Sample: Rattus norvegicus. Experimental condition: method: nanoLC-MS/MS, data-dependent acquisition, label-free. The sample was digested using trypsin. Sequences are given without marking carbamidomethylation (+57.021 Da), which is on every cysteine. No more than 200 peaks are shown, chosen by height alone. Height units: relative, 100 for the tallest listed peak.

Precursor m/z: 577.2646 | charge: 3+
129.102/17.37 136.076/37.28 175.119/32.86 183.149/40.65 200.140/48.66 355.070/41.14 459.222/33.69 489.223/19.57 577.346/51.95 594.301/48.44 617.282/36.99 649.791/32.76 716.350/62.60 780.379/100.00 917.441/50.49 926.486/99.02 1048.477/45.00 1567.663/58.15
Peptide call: ASSSVSYMHWYQQR [0.90]
Mods: none | Elemental formula: C76H108N22O23S | Calculated mass: 1728.7678 Da | Error: +2.4 ppm | Matched intensity: 44% | Protein's organism: Rattus norvegicus | Neutral mass: 1728.772 Da
Matched peaks: y(5) = 780.38, y(6) = 917.44, y(4) = 594.30, y(7) = 1048.48, Y immonium = 136.08, y(6)(2+) = 459.22, y(1) = 175.12, y(9)(2+) = 649.79